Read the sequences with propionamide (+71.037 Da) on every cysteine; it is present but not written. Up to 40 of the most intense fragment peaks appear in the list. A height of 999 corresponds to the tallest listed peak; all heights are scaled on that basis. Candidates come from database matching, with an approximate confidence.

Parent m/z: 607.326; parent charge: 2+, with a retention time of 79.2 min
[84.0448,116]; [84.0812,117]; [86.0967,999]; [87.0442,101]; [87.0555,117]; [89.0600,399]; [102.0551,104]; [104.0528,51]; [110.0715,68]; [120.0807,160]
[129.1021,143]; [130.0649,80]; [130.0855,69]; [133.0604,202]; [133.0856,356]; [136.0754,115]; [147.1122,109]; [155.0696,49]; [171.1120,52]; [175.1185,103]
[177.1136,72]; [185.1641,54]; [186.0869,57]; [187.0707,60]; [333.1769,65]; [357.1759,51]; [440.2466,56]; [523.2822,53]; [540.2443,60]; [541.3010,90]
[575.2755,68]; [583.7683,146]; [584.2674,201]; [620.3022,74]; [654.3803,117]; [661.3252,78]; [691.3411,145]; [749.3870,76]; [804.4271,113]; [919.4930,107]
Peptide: TPSALAILENAN 75%
Fragment annotation: 86.0967: imm(L/I), 133.0604: y1, 87.0555: imm(N), 654.3803: b7, 84.0448: imm(E-H2O), 102.0551: imm(E), 541.3010: b6, 187.0707: y2-NH3, 186.0869: y2-H2O, 523.2822: b6-H2O, 171.1120: a2, 357.1759: b4

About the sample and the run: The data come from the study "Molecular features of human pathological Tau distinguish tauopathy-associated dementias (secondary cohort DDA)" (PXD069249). Sample from Homo sapiens. Pathological Tau was isolated from post-mortem brain tissue of people with different tauopathies to find disease-specific molecular features. This subset compares progressive supranuclear palsy, corticobasal degeneration and Pick's disease in one brain region (Brodmann area 39). Conditions of this sample: material: brain tissue, Brodmann area 39; extract: sarkosyl-insoluble fraction; clinical group: Pick's disease. The enzyme used for digestion was trypsin. MS/MS on Q Exactive HF, fragmentation by HCD.